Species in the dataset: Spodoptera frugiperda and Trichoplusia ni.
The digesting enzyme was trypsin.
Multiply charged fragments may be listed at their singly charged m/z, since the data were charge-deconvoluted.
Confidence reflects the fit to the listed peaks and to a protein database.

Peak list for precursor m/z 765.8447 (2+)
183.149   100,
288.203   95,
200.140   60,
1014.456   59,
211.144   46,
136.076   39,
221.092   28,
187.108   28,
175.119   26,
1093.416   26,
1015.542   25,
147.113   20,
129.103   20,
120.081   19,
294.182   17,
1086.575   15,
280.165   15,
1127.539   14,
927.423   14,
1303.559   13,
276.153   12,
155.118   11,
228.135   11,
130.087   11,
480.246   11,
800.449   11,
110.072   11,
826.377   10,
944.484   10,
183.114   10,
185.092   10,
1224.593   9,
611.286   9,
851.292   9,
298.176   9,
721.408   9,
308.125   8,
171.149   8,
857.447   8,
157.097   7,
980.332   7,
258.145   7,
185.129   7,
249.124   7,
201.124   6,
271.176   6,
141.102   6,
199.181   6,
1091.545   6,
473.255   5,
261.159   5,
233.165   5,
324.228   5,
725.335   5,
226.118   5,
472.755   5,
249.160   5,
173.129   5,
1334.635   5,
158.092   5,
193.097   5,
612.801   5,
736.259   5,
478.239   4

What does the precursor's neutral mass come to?
The neutral mass is 1529.675 Da, from (m/z − 1.00728) × 2.

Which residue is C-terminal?
The residue is lysine (K).

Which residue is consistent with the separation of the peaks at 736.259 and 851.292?
Between the peaks lies a gap of 115.033, matching aspartate (D), for which the residue mass is 115.027.

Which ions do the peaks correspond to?
* 147.113 = y1 +K
* 276.153 = y2 +E
* 736.259 = y6
* 851.292 = y7 +D
* 980.332 = y8 +E
* 1093.416 = y9 +I
* 1303.559 = y11 +PI
* 228.135 = b2 +NI
* 129.103 = y1-H2O
* 130.087 = y1-NH3
* 258.145 = y2-H2O
* 200.140 = a2

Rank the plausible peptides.
NIPIIEDDDDDEK
Estimated confidence: very strong, 99%

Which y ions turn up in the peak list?
y1, y2, y6, y7, y8, y9 and y11.